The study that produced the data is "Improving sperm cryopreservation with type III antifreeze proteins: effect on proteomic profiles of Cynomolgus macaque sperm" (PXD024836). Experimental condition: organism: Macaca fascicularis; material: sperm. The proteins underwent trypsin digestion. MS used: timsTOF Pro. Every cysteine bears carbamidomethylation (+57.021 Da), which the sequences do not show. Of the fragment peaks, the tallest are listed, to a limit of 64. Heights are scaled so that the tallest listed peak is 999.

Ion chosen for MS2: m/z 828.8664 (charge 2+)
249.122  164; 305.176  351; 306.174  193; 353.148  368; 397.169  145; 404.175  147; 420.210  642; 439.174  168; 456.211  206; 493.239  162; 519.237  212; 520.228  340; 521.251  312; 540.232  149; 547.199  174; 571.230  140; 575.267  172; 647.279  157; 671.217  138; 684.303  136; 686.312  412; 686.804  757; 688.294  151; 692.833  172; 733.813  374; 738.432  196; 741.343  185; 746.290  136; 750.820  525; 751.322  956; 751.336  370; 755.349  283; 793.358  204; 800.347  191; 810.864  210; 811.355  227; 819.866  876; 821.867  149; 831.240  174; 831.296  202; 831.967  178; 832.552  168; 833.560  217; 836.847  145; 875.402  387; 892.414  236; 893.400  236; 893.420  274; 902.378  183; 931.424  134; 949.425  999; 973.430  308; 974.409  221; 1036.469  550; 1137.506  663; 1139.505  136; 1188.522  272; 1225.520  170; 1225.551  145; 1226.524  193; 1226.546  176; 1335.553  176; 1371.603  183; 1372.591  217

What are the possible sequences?
GVEFSTSGHAYTDTGK - confident, 99%

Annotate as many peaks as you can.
{"y3": 305.176, "y4": 420.210, "b5": 520.228, "y5": 521.251, "y6": 684.303, "y13^2": 686.312, "y14^2": 750.820, "y7": 755.349, "y15^2": 800.347, "prec-H2O^2": 819.866, "y8": 892.414, "b9": 902.378, "y9-H2O": 931.424, "y9": 949.425, "b10": 973.430, "y10": 1036.469, "y11": 1137.506, "y13": 1371.603}

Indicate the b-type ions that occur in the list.
b5, b9 and b10.

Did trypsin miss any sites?
No missed cleavages.

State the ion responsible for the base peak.
m/z 949.425 is due to y9, that is, the last 9 residues (GHAYTDTGK), charge 1+.